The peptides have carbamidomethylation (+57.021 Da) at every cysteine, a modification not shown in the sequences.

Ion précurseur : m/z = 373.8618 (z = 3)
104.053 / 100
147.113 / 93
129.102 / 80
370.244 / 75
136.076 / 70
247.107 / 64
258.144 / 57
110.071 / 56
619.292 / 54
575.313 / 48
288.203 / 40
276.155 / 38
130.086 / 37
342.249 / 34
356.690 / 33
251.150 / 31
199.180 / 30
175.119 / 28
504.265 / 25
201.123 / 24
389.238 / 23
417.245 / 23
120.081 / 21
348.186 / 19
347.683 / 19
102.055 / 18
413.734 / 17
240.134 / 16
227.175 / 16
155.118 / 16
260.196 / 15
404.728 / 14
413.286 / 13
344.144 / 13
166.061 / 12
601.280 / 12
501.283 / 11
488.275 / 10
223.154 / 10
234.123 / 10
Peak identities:
147.113: y(1)
276.155: y(2)
389.238: y(3)
504.265: y(4)
619.292: y(5)
370.244: b(4)
501.283: b(5)
129.102: y(1)-H2O
130.086: y(1)-NH3
258.144: y(2)-H2O
601.280: y(5)-H2O
342.249: a(4)
344.144: internal DDI
102.055: imm(E)
104.053: imm(M)
Proposed peptide: KIGAMDDIEK
Reliability: firm, 99%
Not ruled out: none
Monoisotopic mass: 1118.5642 Da | Error: -0.5 ppm | Explained intensity: 51% | Backbone bonds with an ion: 6 of 9 | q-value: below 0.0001 | From protein: Large ribosomal subunit protein uL4 C-terminal domain-containing protein (AXG93_2779s1090, A0A176W4M1) | Protein positions: 174-183 | Species: Marchantia polymorpha | Precursor neutral mass: 1118.564 Da | Order not fixed by the main ion series: K1-A4

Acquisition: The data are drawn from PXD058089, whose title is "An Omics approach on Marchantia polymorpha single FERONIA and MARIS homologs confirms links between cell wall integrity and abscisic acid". The sample was prepared from Marchantia polymorpha. Conditions of this sample: run type: fraction series; material: thallus with rhizoids; pooled conditions: Tak-1, Tak-2, Mpfer-1, Mpmri-1; extract: strong cation exchange fractionation; fraction: SCX fraction 8. Digestion protease: trypsin. Acquisition details: instrument Q Exactive Plus, fragmentation HCD.